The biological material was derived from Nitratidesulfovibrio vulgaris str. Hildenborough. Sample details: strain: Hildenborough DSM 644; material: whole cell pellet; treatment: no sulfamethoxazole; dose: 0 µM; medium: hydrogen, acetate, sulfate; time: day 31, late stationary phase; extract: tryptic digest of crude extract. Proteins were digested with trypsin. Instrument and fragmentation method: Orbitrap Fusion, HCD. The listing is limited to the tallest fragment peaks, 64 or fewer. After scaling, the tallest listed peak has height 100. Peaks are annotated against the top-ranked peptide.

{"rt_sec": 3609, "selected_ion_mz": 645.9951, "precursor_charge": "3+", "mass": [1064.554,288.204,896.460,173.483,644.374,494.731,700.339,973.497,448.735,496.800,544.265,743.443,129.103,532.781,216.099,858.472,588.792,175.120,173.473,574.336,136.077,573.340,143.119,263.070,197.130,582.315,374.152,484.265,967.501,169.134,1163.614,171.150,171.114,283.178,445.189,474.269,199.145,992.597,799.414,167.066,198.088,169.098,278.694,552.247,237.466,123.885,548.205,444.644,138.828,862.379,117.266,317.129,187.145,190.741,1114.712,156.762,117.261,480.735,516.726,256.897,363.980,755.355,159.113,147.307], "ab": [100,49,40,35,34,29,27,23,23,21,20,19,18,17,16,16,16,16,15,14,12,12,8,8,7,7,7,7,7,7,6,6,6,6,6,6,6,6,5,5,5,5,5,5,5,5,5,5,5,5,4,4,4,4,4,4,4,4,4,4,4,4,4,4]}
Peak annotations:
  175.12 y1 +R
  484.27 y4 +TAH
  700.34 y6 +SE
  799.41 y7 +V
  896.46 y8 +P
  448.74 y8²⁺
  967.50 y9 +A
  1064.55 y10 +P
  532.78 y10²⁺
  1163.61 y11 +V
  582.32 y11²⁺
  216.10 b3 +GGT
  198.09 b3-H2O
  755.36 b9-H2O
  317.13 int C[Carbamidomethyl]GV
  374.15 int GC[Carbamidomethyl]GV
First choice: GGTLAGC[Carbamidomethyl]GVVPAPVSETAHR
Confidence: 0.90
Bond coverage: 9 of 19 | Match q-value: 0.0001 | From protein: Hpt domain protein/STAS domain protein (DVU_1431, Q72C53) | Organism: Nitratidesulfovibrio vulgaris | Measured neutral mass: 1934.963 Da
Apparently also in the isolation window: GLM[Oxidation]DDVAVADIR (2+, m/z 645.82): b2 171.11, y2 288.20, y4 474.27, b5 548.21, y5 573.34, y6 644.37, y7 743.44, y8 858.47, y9 973.50